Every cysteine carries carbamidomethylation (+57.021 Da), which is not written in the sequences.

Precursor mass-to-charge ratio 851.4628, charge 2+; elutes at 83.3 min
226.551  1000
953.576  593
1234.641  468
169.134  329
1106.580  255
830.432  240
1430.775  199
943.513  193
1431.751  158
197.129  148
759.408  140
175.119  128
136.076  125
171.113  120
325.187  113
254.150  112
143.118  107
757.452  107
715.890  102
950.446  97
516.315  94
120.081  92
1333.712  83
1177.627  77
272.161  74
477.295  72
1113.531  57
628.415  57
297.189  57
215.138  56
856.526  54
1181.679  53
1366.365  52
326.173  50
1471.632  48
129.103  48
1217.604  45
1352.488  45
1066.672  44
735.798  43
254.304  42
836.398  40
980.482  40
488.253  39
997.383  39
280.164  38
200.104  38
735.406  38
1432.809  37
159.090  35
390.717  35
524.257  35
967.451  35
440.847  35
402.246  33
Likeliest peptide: GLTPVGAYLAQDDIIR, probability 0.99
Modifications: none; Elemental formula: C76H124N20O24; Bonds covered: 11 of 15; Source protein: Pyruvate carboxylase (FOMPIDRAFT_1023509, S8FHS0); Residues: 100-115; Measured neutral mass: 1700.911 Da; Residues whose order the peaks leave open: G1-L2, Q11-D12, D13-I15
Ion assignments: 175.119: y1+, 516.315: y4+, 830.432: y7+, 1106.580: y9+, 1177.627: y10+, 1234.641: y11+, 1333.712: y12+, 1430.775: y13+, 715.890: y13++, 171.113: b2+, 272.161: b3+, 759.408: b8+, 943.513: b10+, 1217.604: y11-NH3+, 254.150: b3-H2O+, 143.118: a2+, 325.187: int(PVGA), 488.253: int(PVGAY), 136.076: immonium Y
Apparently also in the isolation window: QAAQGHLFNYNEDIPVELLVQR (3+, m/z 852.11): 200.104: b2+, 402.246: y3+, 628.415: y5+, 757.452: y6+, 856.526: y7+, 953.576: y8+

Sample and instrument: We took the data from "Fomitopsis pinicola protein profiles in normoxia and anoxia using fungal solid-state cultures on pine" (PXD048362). The sample analysed here came from Fomitopsis pinicola. The peptides result from digestion with trypsin. Recorded on Orbitrap Exploris 480.